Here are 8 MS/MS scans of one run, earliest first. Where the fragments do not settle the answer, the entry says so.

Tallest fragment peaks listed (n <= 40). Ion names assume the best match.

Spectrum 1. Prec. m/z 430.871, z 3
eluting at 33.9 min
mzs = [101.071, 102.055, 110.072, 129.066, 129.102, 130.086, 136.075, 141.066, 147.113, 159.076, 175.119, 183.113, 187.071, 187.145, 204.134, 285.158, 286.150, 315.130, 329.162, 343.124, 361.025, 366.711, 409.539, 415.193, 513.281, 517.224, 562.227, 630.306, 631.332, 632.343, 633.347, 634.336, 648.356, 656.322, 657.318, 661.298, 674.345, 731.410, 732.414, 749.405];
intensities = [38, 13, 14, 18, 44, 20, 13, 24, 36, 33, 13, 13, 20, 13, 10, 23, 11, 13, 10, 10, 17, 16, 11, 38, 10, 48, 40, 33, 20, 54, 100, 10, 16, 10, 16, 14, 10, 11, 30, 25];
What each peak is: y1+ +K at 147.113; y5+ at 517.224; y6+ +L at 630.306; b2+ +RE at 286.150; b3+ +E at 415.193; b4+ +M(+15.99) at 562.227; b5+ +V at 661.298; y1-H2O+ at 129.102; y1-NH3+ at 130.086; precursor-CH4SO+++ at 409.539; immonium E at 102.055
Proposed sequence: REEM(+15.99)VLDD(-18.01)SAK
Certainty: low
Not ruled out: REEM(+15.99)VLD(-18.01)DSAK - low; REEM(+15.99)VLDDS(-18.01)AK - very low
The peaks do not settle the modification site.
Organism: Mus musculus

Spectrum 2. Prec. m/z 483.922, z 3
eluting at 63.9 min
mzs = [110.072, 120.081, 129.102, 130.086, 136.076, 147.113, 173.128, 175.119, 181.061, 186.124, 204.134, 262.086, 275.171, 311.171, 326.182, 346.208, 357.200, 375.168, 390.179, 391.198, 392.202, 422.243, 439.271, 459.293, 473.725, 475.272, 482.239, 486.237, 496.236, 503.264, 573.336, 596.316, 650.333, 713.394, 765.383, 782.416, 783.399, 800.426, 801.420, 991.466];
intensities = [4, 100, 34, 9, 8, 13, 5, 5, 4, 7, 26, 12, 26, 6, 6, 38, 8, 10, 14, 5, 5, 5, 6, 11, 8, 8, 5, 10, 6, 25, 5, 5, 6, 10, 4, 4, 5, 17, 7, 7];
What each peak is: y1+ +K at 147.113; y2+ +G at 204.134; y3+ +A at 275.171; y4+ +A at 346.208; y5+ +I at 459.293; y6+ +N at 573.336; y8+ +GT(-18.01) at 713.394; y8++ at 357.200; y9+ +S at 800.426; b3+ +KNM(+15.99) at 390.179; b4+ +L at 503.264; b5+ +F at 650.333; b9+ at 991.466; b9++ at 496.236; y1-H2O+ at 129.102; y1-NH3+ at 130.086; y2-H2O+ at 186.124; y9-H2O+ at 782.416; y9-NH3+ at 783.399; y9-NH3++ at 392.202; b3-CH4SO+ at 326.182; b4-NH3+ at 486.237; a4+ at 475.272; int. NM(+15.99) at 262.086; int. T(-18.01)NI at 311.171; int. NM(+15.99)L at 375.168; immonium F at 120.081
Proposed sequence: KNM(+15.99)LFSGT(-18.01)NIAAGK
Certainty: medium
Not ruled out: KNM(+15.99)LFS(-18.01)GTNIAAGK - very low
The peaks do not settle the modification site.

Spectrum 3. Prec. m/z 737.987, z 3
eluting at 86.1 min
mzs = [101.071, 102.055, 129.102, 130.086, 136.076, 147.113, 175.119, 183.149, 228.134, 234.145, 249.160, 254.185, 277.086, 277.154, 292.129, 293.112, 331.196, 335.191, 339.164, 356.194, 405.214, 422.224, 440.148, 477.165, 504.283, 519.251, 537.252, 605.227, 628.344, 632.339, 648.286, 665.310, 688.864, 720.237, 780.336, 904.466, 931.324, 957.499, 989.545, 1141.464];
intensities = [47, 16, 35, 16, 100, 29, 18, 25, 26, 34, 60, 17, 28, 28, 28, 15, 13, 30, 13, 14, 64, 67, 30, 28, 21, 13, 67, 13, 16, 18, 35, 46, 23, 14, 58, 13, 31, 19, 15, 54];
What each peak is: y1+ +K at 147.113; y2+ +S at 234.145; y3+ +T at 335.191; y4+ +S at 422.224; y5+ +D at 537.252; y6+ +Q at 665.310; y7+ +D at 780.336; y8+ +C(+47.98) at 931.324; y10+ +PL at 1141.464; b2+ +LY at 277.154; b3+ +Q at 405.214; b4+ +V at 504.283; b5+ +Q at 632.339; y1-H2O+ at 129.102; y1-NH3+ at 130.086; y6-NH3+ at 648.286; a2+ at 249.160; int. QV at 228.134; int. EM(+15.99) at 277.086; int. YQ at 292.129; int. YE at 293.112; int. QVQ at 356.194; int. YEM(+15.99) at 440.148; int. PLC(+47.98)D at 477.165; immonium Q at 101.071; immonium E at 102.055; immonium Y at 136.076
Proposed sequence: LYQVQYEM(+15.99)PLC(+47.98)DQDSTSK
Certainty: fairly high
Not ruled out: n/a
Organism: Mus musculus

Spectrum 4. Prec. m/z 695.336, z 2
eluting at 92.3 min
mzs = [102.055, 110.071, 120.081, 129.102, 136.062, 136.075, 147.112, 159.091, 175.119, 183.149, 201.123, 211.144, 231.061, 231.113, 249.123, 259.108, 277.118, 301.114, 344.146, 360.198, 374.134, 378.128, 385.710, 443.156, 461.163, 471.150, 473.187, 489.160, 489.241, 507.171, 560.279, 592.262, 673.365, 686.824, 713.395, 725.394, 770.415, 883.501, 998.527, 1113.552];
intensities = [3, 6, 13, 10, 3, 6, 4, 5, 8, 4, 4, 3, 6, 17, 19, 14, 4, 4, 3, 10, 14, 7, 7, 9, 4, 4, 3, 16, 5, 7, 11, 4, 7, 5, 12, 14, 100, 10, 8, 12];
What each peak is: y1+ +R at 175.119; y3+ +E(+57.02)Q at 489.241; y4+ +A at 560.279; y5+ +L at 673.365; y6+ +P at 770.415; y6++ at 385.710; y7+ +L at 883.501; y8+ +D at 998.527; y9+ +D at 1113.552; b2+ +EF at 277.118; b4+ +DD at 507.171; b2-H2O+ at 259.108; b3-H2O+ at 374.134; b4-H2O+ at 489.160; a1+ at 102.055; a2+ at 249.123; precursor-NH3++ at 686.824; int. LP-CO at 183.149; int. LP at 211.144; int. DD at 231.061; int. DDL at 344.146; int. FDD at 378.128; immonium F at 120.081
Proposed sequence: EFDDLPLAE(+57.02)QR
Certainty: low
Not ruled out: n/a

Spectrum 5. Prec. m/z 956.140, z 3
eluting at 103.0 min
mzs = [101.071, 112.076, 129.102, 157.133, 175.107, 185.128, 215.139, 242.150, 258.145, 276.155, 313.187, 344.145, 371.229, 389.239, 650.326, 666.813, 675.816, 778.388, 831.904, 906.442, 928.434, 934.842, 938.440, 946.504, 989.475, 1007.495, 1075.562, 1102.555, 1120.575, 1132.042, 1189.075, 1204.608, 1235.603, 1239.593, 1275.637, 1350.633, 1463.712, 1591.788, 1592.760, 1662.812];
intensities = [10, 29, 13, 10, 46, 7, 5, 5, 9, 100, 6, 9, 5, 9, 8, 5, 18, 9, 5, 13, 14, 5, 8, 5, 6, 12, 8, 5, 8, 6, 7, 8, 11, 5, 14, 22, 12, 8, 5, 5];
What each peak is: y2+ +T(+27.99)K at 276.155; y3+ +L at 389.239; y9+ at 1075.562; y10+ +E at 1204.608; y11+ +A at 1275.637; b2+ +AL at 185.128; b3+ +Q at 313.187; b6+ +EAH at 650.326; b7+ +Q at 778.388; b8+ +Q at 906.442; b9+ +T at 1007.495; b10+ +L at 1120.575; b11+ +D at 1235.603; b12+ +D at 1350.633; b12++ at 675.816; b13+ +L at 1463.712; b14+ +Q at 1591.788; b15+ +A at 1662.812; b15++ at 831.904; b20++ at 1132.042; b21++ +N at 1189.075; b22++ +T at 1239.593; y1-H2O+ at 129.102; y2-H2O+ at 258.145; y3-H2O+ at 371.229; b9-H2O+ at 989.475; b10-H2O+ at 1102.555; b12-H2O++ at 666.813; a2+ at 157.133; int. TL at 215.139; int. LQ at 242.150; int. LDD at 344.145; immonium Q at 101.071
Proposed sequence: ALQEAHQQTLDDLQAEEDKVNTLT(+27.99)K
Certainty: fairly high
Not ruled out: n/a

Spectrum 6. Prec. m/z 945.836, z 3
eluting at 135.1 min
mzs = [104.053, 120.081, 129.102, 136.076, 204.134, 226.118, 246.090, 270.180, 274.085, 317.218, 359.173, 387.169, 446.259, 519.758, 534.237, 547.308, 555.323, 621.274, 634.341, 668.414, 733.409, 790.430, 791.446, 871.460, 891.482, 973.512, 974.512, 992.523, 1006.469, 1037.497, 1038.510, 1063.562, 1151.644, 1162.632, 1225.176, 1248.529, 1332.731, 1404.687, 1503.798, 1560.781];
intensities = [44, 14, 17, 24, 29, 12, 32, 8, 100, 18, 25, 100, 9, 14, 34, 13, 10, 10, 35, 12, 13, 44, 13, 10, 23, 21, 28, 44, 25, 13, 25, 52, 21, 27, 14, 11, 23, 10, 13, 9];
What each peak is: y2+ +GK at 204.134; y3+ +I at 317.218; y4+ +E at 446.259; y5+ +T at 547.308; y6+ +S at 634.341; y7+ +V at 733.409; y8+ +G at 790.430; y9+ +T at 891.482; y10+ +T at 992.523; y11+ +A at 1063.562; y12+ +V at 1162.632; y14+ +GI at 1332.731; y25++ at 1151.644; y26++ +F at 1225.176; b2+ +(+27.99)-NM at 274.085; b3+ +L at 387.169; b4+ +F at 534.237; b5+ +S at 621.274; b9+ at 1006.469; b14+ at 1404.687; b16+ +VG at 1560.781; y1-H2O+ at 129.102; y10-H2O+ at 974.512; a2+ at 246.090; a3+ at 359.173; int. VGI at 270.180; immonium M at 104.053; immonium F at 120.081
Proposed sequence: (+27.99)-NMLFSGTNIAAGKAVGIVATTGVSTEIGK
Certainty: fairly high
Not ruled out: n/a
Organism: Mus musculus

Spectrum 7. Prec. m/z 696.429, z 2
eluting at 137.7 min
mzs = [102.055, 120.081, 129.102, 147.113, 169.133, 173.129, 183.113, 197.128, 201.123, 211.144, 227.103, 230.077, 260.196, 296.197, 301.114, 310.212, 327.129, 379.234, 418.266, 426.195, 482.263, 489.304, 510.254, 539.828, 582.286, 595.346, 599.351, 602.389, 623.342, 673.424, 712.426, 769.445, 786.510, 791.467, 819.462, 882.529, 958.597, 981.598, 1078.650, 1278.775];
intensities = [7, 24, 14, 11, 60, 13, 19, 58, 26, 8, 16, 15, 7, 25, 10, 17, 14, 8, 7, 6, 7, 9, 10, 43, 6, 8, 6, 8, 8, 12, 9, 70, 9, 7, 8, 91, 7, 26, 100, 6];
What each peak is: y1+ +K at 147.113; y2+ +L at 260.196; y6+ at 712.426; y7+ +G at 769.445; y8+ +I at 882.529; y9+ +V at 981.598; y10+ +P at 1078.650; y10++ at 539.828; y12+ +SL at 1278.775; b2+ +IS at 201.123; y1-H2O+ at 129.102; b2-H2O+ at 183.113; b3-H2O+ at 296.197; a2+ at 173.129; int. PV-CO at 169.133; int. PV at 197.128; int. LP at 211.144; int. LPV at 310.212; immonium E at 102.055
Proposed sequence: ISLPVIGLD(-18.01)ELLK
Certainty: medium
Not ruled out: ISLPVIGLDE(-18.01)LLK - very low
The peaks do not settle the modification site.
Organism: Mus musculus

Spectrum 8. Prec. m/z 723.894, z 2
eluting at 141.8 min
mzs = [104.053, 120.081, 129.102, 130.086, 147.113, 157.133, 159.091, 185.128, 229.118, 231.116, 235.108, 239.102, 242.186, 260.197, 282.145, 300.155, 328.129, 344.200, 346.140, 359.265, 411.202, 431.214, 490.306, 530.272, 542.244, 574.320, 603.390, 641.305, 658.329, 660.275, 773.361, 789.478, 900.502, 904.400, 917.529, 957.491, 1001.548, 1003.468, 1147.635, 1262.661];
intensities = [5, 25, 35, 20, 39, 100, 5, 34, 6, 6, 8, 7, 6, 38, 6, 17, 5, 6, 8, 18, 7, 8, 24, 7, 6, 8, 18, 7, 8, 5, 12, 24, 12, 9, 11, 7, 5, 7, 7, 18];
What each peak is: y1+ +K at 147.113; y2+ +L at 260.197; y3+ +V at 359.265; y4+ +M at 490.306; y5+ +L at 603.390; y7+ +QW at 917.529; y9+ +FT(-18.01) at 1147.635; y9++ at 574.320; y10+ +D at 1262.661; b2+ +AL at 185.128; b3+ +D at 300.155; b8+ at 957.491; y1-H2O+ at 129.102; y1-NH3+ at 130.086; y2-H2O+ at 242.186; y7-NH3+ at 900.502; b3-H2O+ at 282.145; a2+ at 157.133; int. LD at 229.118; int. MV at 231.116; int. DFT(-18.01)-H2O at 328.129; int. LMV at 344.200; int. DFT(-18.01) at 346.140; int. WLM at 431.214; immonium M at 104.053; immonium F at 120.081; immonium W at 159.091
Proposed sequence: ALDFT(-18.01)QWLMVLK
Certainty: low
Not ruled out: ALD(-18.01)FTQWLMVLK - very low
The peaks do not settle the modification site.

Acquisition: Sample from Mus musculus. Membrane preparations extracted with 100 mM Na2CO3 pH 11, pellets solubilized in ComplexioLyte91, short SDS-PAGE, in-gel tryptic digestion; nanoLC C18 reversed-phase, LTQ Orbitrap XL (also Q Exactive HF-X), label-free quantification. Recorded for this sample: genotype: wild type; material: skeletal muscle; extract: integral membrane fraction (carbonate-extracted); time: adult. The peptides result from digestion with trypsin.